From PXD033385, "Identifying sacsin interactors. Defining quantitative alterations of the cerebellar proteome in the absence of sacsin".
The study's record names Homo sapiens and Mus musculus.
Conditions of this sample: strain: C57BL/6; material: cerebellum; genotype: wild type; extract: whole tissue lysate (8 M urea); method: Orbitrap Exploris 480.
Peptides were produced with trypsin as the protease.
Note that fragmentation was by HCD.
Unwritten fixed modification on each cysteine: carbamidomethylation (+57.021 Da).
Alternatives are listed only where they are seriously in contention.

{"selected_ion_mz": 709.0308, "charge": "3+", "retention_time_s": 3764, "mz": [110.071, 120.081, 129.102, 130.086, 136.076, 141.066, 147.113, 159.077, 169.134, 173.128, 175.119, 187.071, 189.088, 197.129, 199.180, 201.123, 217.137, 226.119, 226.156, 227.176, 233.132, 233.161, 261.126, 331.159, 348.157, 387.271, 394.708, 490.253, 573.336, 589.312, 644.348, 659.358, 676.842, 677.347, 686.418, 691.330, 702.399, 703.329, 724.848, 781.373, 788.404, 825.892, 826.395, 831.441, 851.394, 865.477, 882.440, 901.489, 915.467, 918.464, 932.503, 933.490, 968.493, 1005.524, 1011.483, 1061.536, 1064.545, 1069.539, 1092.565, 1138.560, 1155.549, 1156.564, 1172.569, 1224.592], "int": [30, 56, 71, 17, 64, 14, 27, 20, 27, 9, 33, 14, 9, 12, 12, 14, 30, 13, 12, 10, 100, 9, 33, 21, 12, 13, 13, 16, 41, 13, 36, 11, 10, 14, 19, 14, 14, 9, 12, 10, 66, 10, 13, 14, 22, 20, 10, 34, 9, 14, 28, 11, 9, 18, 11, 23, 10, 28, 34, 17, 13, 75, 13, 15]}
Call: HHISIAEIYETELVDVEK
How sure: 0.99
Mods: none; Calculated mass: 2124.0739 Da; Explained intensity: 35%; Precursor neutral mass: 2124.071 Da
Fragment annotation:
ion	m/z
immonium H	110.07
y(1)-H2O	129.10
y(1)-NH3	130.09
immonium Y	136.08
y(1)	147.11
b(7)^2	394.71
y(4)	490.25
y(5)	589.31
b(6)	659.36
y(6)	702.40
b(12)-H2O^2	703.33
y(12)-H2O^2	724.85
b(7)	788.40
y(7)	831.44
b(8)	901.49
y(8)-NH3	915.47
y(8)	932.50
y(9)	1061.54
b(9)	1064.55
y(10)	1224.59